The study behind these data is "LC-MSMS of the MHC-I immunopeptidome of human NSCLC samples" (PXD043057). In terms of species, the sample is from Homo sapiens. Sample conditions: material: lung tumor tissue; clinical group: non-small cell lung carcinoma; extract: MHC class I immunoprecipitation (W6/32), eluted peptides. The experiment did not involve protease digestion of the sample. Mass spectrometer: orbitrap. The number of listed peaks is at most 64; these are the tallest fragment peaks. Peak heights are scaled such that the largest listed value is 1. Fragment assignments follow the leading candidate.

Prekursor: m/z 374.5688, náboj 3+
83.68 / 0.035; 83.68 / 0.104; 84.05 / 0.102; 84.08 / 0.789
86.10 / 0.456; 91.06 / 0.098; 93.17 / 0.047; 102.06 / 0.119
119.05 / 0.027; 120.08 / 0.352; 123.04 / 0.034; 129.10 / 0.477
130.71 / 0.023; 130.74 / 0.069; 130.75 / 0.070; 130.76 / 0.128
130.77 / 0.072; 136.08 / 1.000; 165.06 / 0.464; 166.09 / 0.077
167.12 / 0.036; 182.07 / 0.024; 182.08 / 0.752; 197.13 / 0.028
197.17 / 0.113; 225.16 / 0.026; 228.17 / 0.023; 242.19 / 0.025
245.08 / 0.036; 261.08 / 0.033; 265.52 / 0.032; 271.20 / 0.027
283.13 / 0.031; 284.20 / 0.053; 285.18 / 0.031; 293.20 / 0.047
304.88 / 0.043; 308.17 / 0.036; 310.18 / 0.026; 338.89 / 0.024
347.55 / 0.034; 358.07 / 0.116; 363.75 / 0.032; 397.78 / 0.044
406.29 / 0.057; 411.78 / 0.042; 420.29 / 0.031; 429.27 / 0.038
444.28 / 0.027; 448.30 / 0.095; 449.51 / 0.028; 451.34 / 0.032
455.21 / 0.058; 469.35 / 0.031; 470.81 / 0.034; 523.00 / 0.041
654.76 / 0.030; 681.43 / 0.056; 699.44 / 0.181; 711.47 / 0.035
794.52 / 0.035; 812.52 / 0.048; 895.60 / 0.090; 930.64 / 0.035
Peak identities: imm E-H2O 84.05, imm K-NH3 84.08, imm L/I 86.10, imm E 102.06, imm Y 136.08, y1 182.08, b2-NH3 225.16, b2 242.19, y2 283.13, b6²⁺ 363.75, b7-NH3²⁺ 411.78, b7²⁺ 420.29, b4-H2O 451.34, b4 469.35, b8²⁺ 470.81
Interpretation: KIKVKEITY (99%)
Chemical formula: C53H92N12O14; Calculated monoisotopic mass: 1120.6856 Da; Matched intensity: 48%; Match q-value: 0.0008; Protein's organism: Homo sapiens; Precursor neutral mass: 1120.685 Da; Residues whose order the peaks leave open: K1-I2, K3-V4, K5-E6